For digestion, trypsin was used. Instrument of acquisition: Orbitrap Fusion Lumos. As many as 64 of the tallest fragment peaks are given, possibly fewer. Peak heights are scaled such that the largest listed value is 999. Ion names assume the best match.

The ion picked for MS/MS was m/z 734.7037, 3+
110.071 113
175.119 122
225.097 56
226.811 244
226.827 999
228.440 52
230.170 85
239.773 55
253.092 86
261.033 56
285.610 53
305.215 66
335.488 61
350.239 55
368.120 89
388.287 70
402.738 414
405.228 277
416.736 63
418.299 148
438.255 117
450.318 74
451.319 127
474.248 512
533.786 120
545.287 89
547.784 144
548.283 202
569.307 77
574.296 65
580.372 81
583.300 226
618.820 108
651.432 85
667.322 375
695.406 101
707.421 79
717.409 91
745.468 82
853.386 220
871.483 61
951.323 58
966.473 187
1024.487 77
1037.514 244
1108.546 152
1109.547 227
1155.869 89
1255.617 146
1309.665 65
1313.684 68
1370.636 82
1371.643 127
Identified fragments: [(175.12, "y1"), (405.23, "y3"), (667.32, "y5"), (853.39, "y7"), (966.47, "y8"), (1037.51, "y9"), (1108.55, "y10"), (1255.62, "y11"), (1370.64, "y12"), (580.37, "b2"), (695.41, "b3"), (416.74, "b4^2+"), (474.25, "b5^2+"), (547.78, "b6^2+"), (583.30, "b7^2+"), (618.82, "b8^2+"), (574.30, "b7-18^2+"), (225.10, "internal-DH-28"), (253.09, "internal-DH"), (368.12, "internal-DHD"), (110.07, "imm. H"), (305.22, "intact tag"), (1371.64, "y12 isotope")]
Proposed sequence: FK[TMTpro]DHDFAAIADFDMVR
Conf.: 99%
Not ruled out: none
Chemical formula: C94[13C]7H149N23[15N]2O28S | Monoisotopic mass: 2201.0900 Da | Matched intensity: 47% | Cleavages seen: 11 of 15 | Observed mass: 2201.089 Da